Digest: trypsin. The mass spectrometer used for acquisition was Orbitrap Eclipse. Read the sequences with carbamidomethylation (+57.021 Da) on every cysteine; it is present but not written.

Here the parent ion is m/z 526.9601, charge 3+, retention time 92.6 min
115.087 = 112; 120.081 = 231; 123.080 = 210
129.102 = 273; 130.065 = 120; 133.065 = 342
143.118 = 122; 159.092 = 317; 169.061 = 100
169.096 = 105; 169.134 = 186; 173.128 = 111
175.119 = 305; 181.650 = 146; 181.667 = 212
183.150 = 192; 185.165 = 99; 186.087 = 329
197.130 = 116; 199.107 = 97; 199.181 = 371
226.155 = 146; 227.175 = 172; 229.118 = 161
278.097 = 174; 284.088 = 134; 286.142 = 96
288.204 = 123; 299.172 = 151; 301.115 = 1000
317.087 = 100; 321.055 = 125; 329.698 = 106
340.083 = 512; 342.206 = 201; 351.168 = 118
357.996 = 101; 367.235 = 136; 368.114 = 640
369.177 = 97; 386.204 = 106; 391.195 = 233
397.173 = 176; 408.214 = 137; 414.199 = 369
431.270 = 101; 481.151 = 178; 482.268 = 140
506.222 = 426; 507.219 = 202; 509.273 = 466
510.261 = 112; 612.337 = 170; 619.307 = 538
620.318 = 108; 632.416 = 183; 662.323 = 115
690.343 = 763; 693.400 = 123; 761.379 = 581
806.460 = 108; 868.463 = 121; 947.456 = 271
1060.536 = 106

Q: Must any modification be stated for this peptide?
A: Modifications to report: none.

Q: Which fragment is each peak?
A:
- imm(W), 159.09
- y1, 175.12
- b2, 226.16
- y3, 391.20
- y4, 506.22
- y5, 619.31
- y11-NH3++, 620.32
- b6, 632.42
- y6, 690.34
- y7, 761.38
- y8, 947.46
- y9, 1060.54

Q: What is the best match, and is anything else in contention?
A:
#1 PKPVPIWAALDTDR (high, 99%)

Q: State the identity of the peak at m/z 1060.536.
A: Ion: y9. m/z: 1060.536. Corresponds to the last 9 residues (IWAALDTDR), charge 1+.

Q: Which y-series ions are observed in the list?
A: y1, y3, y4, y5, y6, y7, y8 and y9.